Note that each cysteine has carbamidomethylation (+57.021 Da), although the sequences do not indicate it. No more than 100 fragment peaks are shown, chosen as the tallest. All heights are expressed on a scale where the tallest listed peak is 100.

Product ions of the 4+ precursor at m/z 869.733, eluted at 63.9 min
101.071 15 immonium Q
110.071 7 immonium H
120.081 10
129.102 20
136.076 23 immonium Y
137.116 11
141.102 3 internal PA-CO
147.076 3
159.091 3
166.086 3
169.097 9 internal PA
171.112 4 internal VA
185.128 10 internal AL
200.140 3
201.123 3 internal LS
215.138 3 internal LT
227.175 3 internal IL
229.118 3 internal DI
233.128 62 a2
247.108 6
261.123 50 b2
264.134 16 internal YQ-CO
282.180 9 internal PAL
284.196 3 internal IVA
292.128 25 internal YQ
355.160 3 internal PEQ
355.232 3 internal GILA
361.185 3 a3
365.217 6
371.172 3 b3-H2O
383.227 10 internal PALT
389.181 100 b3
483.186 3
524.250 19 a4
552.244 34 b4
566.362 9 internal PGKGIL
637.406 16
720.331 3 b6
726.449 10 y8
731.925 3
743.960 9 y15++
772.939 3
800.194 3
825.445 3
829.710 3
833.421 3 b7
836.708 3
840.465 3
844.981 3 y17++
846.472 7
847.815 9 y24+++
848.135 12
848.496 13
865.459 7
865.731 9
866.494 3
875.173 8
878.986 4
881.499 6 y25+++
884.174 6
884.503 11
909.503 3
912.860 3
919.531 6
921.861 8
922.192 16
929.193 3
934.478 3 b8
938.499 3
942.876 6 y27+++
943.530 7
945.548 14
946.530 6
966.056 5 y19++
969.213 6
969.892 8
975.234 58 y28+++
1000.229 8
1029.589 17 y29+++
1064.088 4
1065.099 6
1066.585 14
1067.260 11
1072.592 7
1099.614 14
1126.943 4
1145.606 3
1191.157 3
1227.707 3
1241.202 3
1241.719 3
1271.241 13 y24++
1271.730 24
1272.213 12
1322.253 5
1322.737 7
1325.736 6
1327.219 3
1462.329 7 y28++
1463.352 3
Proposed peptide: PYQYPALTPEQKKELSDIAHRIVAPGKGILAA at M+1 - fairly high
Intensity explained: 59%
Source protein: Fructose-bisphosphate aldolase A (ALDOA, P04075)
Taxon: Homo sapiens
Precursor neutral mass: 3474.903 Da (M+1 peak)
Order not shown by the fragments: P1-Y2, P9-K13, E14-L15, S16-D17, I18-A24, P25-A32

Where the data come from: The material is from Homo sapiens. Peptide fragmentation: HCD.